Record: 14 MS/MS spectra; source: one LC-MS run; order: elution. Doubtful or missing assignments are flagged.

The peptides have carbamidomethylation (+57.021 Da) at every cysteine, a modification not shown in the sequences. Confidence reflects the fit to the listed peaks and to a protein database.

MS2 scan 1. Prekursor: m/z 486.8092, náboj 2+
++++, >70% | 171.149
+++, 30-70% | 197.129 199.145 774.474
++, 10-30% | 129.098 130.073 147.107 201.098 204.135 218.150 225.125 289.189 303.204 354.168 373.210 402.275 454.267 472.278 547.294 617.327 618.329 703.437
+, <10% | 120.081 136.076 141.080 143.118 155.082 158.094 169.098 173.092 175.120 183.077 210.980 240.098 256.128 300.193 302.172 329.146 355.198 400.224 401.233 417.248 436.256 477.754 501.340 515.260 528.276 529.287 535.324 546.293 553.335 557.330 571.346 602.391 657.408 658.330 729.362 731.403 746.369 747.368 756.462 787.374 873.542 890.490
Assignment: VVATTVVVGK (confidence 0.99)
Peak identities: int AT-H2O (155.082), a_2 (171.149), int AT (173.092), b_2 (199.145), y_2 (204.135), int TVV (300.193), int TTV (302.172), y_3 (303.204), int VATT (373.210), y_4 (402.275), b_5-H2O (454.267), b_5 (472.278), y_5 (501.340), b_6-H2O (553.335), b_6 (571.346), y_6 (602.391), y_7 (703.437), y_8-H2O (756.462), y_8 (774.474), y_9 (873.542)

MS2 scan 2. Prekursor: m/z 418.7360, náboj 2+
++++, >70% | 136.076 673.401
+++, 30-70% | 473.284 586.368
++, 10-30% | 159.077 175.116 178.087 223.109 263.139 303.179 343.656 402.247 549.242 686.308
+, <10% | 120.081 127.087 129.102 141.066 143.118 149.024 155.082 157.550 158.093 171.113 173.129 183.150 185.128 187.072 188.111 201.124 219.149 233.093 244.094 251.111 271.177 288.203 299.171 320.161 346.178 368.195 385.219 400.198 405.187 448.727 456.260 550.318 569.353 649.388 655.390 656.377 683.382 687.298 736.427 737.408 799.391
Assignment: YSLANLR (confidence 0.99)
Peak identities: imm Y (136.076), y_1-NH3 (158.093), int SL-CO (173.129), int LA (185.128), int SL (201.124), a_2 (223.109), b_2-H2O (233.093), y_2-NH3 (271.177), y_2 (288.203), int LAN (299.171), b_3-H2O (346.178), y_3-NH3 (385.219), y_3 (402.247), y_4-NH3 (456.260), y_4 (473.284), y_5 (586.368), y_6-H2O (655.390), y_6-NH3 (656.377), y_6 (673.401)

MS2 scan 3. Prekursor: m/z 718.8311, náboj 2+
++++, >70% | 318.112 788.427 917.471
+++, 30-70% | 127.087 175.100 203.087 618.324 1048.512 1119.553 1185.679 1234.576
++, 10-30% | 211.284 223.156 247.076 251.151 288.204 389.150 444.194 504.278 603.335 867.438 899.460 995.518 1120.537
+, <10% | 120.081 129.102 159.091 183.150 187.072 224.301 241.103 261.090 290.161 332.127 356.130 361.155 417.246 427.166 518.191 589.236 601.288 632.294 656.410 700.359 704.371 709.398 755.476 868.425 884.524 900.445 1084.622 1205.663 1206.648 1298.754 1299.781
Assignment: AMDAMEAVNSEIR (confidence 0.99)
Peak identities: int DA (187.072), b_2 (203.087), int MD (247.076), int ME (261.090), y_2 (288.204), b_3 (318.112), int AME (332.127), a_4 (361.155), b_4 (389.150), y_3 (417.246), y_4 (504.278), y_5 (618.324), y_6-NH3 (700.359), y_7 (788.427), y_8-H2O (899.460), y_8-NH3 (900.445), y_8 (917.471), y_9 (1048.512), y_10 (1119.553), y_11 (1234.576)

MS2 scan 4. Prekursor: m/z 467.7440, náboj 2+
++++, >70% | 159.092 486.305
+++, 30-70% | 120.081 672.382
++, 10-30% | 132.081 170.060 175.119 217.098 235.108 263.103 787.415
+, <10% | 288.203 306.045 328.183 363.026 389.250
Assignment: FDWPTLR (confidence 0.99)
Peak identities: imm F (120.081), imm W (159.092), y_1 (175.119), a_2 (235.108), b_2 (263.103), y_2 (288.203), y_5-NH3^2 (328.183), y_3 (389.250), y_4 (486.305), y_5 (672.382), y_6 (787.415)

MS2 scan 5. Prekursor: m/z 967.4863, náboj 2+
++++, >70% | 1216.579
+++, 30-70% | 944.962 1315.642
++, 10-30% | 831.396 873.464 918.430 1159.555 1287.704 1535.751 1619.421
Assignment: ADVLGYVGGAISPEMETPK (confidence 0.90)
Peak identities: y_7 (831.396), y_8 (918.430), y_11 (1159.555), y_12 (1216.579), y_13 (1315.642), y_15 (1535.751)

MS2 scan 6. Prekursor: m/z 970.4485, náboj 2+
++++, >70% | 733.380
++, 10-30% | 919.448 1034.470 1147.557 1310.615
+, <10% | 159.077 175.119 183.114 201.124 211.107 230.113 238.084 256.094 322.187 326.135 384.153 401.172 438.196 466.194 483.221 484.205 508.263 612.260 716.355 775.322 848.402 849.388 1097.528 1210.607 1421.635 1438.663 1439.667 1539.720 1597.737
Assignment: EVDGTQYLDADPQWFR (confidence 0.99)
Peak identities: int GT (159.077), y_1 (175.119), a_2 (201.124), b_2-H2O (211.107), int TQ (230.113), y_2 (322.187), b_3-H2O (326.135), b_4 (401.172), b_5-H2O (484.205), y_3 (508.263), b_6-H2O (612.260), y_5-NH3 (716.355), y_5 (733.380), b_7-H2O (775.322), y_6 (848.402), y_7 (919.448), y_8 (1034.470), y_9 (1147.557), y_10 (1310.615), y_11-NH3 (1421.635), y_11 (1438.663), y_11 isotope (1439.667), y_12 (1539.720)

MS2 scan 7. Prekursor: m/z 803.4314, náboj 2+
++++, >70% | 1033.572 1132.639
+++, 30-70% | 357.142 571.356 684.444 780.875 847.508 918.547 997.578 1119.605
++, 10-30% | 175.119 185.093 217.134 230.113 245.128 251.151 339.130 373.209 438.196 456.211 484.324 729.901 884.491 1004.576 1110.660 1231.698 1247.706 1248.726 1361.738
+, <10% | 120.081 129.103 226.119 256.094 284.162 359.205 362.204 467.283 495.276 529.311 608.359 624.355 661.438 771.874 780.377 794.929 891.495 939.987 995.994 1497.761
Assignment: GDTTVVDAYLSPVLR (confidence 0.99)
Peak identities: y_1 (175.119), int SP (185.093), b_3-H2O (256.094), int SPV (284.162), b_4-H2O (357.142), b_5-H2O (456.211), y_4 (484.324), y_5 (571.356), y_6 (684.444), parent-NH3^2 (794.929), y_7 (847.508), y_8 (918.547), y_9 (1033.572), y_10 (1132.639), y_11 (1231.698)

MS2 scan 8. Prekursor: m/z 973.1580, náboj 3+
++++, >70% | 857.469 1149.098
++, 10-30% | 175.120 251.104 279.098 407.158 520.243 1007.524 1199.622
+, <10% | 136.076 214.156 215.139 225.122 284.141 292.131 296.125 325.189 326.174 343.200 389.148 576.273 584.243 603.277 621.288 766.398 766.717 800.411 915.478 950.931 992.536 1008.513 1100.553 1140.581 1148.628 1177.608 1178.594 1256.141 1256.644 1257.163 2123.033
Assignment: DYQLTPWANDPVTNRPGEAIYILDR (confidence 0.90)
Peak identities: imm Y (136.076), y_1 (175.120), int LT (215.139), a_2 (251.104), b_2 (279.098), int PW (284.141), int YQ (292.131), int QLT-H2O (325.189), int QLT (343.200), b_3-H2O (389.148), b_3 (407.158), b_4 (520.243), b_5-H2O (603.277), b_5 (621.288), y_15^2 (857.469), y_8 (992.536), y_18^2 (1007.524), y_19^2 (1100.553), y_20-NH3^2 (1140.581), y_20^2 (1149.098), y_21^2 (1199.622), y_22^2 (1256.141), y_22^2 isotope (1256.644)

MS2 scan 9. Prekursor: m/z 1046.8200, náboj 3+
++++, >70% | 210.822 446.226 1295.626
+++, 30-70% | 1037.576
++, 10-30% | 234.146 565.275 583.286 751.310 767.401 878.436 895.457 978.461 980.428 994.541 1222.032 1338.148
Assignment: SQGEFDHGAGELSDAASALDWVQALHPDSK (confidence 0.90)
Peak identities: y_2 (234.146), y_4 (446.226), y_5-H2O (565.275), y_5 (583.286), b_15^2 (751.310), y_7 (767.401), y_8-NH3 (878.436), y_8 (895.457), y_9 (994.541), b_24^2 (1222.032), y_11 (1295.626)

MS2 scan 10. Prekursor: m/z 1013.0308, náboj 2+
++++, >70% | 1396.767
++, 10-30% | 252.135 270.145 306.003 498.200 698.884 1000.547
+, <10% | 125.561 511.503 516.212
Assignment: DMPTALPEGLHLSVFLER (confidence 0.60)
Peak identities: int PTA-H2O (252.135), int PTA (270.145), b_5-H2O (498.200), b_5 (516.212), y_12^2 (698.884), y_8 (1000.547), y_12 (1396.767)

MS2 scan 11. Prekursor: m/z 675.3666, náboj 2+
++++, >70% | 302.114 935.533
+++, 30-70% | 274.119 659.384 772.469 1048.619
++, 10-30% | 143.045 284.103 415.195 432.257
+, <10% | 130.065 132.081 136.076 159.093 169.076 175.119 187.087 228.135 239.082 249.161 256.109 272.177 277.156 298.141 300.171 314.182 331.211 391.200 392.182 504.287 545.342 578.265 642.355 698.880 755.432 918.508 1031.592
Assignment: DWLYLNLTGVR (confidence 0.99)
Peak identities: imm Y (136.076), imm W (159.093), y_1 (175.119), int LN (228.135), int LY-CO (249.161), int WL-CO (272.177), a_2 (274.119), int LY (277.156), b_2-H2O (284.103), int WL (300.171), b_2 (302.114), y_3-NH3 (314.182), y_3 (331.211), int YLN (391.200), b_3 (415.195), y_4 (432.257), int LYLN (504.287), y_5 (545.342), b_4 (578.265), y_6-NH3 (642.355), y_6 (659.384), y_7 (772.469), y_8-NH3 (918.508), y_8 (935.533), y_9-NH3 (1031.592), y_9 (1048.619)

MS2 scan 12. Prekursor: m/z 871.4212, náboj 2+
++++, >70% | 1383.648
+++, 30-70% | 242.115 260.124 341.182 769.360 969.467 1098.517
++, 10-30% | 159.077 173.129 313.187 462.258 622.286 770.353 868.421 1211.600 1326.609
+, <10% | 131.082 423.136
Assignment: SATVGDLETVFCDLSK (confidence 0.99)
Peak identities: a_2 (131.082), b_2 (159.077), b_3-H2O (242.115), b_3 (260.124), b_4-H2O (341.182), int FCD (423.136), y_4 (462.258), y_5 (622.286), y_6 (769.360), y_7 (868.421), y_8 (969.467), y_9 (1098.517), y_10 (1211.600), y_11 (1326.609), y_12 (1383.648)

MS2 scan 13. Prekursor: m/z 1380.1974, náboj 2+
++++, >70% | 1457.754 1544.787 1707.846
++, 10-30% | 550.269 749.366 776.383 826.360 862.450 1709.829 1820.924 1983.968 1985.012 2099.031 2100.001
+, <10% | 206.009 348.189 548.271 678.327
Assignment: IAEAYLDYLYSPAGQEILAQNFNR (confidence 0.90)
Peak identities: int AYL (348.189), b_5 (548.271), y_4 (550.269), y_5 (678.327), y_6 (749.366), b_7 (776.383), y_7 (862.450), y_13 (1457.754), y_14 (1544.787), y_15 (1707.846), y_16 (1820.924), y_17 (1983.968), y_18 (2099.031)

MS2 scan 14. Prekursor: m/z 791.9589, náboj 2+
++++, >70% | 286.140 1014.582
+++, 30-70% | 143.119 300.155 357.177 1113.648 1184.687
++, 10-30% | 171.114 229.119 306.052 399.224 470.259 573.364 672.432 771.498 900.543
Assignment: GIDLAVNEVVAELLK (confidence 0.99)
Peak identities: a_2 (143.119), b_2 (171.114), int ID (229.119), b_3 (286.140), int DLA (300.155), b_4 (399.224), b_5 (470.259), y_5 (573.364), y_6 (672.432), y_7 (771.498), y_8 (900.543), y_9 (1014.582), y_10 (1113.648), y_11 (1184.687)

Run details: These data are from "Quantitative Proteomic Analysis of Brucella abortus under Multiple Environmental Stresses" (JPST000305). Sample origin: Brucella abortus. Sample conditions: strain: 104-M; material: cells. The protease used was trypsin. Spectrometer: Q Exactive.